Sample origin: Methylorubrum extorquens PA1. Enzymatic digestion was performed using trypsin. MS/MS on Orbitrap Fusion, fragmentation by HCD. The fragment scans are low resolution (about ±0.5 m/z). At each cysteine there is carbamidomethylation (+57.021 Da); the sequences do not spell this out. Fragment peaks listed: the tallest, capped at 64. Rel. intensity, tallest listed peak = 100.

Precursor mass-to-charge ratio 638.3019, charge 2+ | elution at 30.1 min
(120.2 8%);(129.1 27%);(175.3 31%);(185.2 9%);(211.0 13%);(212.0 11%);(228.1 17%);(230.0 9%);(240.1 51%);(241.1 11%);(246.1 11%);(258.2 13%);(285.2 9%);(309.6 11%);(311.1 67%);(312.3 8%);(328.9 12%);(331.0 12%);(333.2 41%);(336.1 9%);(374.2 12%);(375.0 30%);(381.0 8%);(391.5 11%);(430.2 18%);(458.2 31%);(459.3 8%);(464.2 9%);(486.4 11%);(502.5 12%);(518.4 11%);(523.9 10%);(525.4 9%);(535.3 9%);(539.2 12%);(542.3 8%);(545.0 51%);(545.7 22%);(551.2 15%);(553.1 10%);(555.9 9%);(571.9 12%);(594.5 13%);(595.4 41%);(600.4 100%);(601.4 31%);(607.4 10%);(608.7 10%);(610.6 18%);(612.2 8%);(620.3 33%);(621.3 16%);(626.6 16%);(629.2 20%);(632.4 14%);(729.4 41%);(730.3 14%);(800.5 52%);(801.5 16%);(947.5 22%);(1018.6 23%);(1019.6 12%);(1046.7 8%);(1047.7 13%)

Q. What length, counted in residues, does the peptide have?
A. 11 residues in total.

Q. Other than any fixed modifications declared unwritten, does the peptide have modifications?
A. No, there is none to report.

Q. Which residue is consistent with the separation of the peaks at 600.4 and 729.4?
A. The distance between the peaks is 129.0, which fits the residue mass of glutamate (E), 129.0.

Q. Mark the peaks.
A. 175.3 (y1 +R), 600.4 (y5), 729.4 (y6 +E), 800.5 (y7 +A), 947.5 (y8 +F), 1018.6 (y9 +A), 258.2 (b2 +EQ), 240.1 (b2-H2O), 311.1 (b3-H2O), 458.2 (b4-H2O), 120.2 (F immonium), 601.4 (y5 isotope), 730.3 (y6 isotope), 801.5 (y7 isotope), 1019.6 (y9 isotope)

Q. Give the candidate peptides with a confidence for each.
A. EQAFAEPQEAR (high, 99%)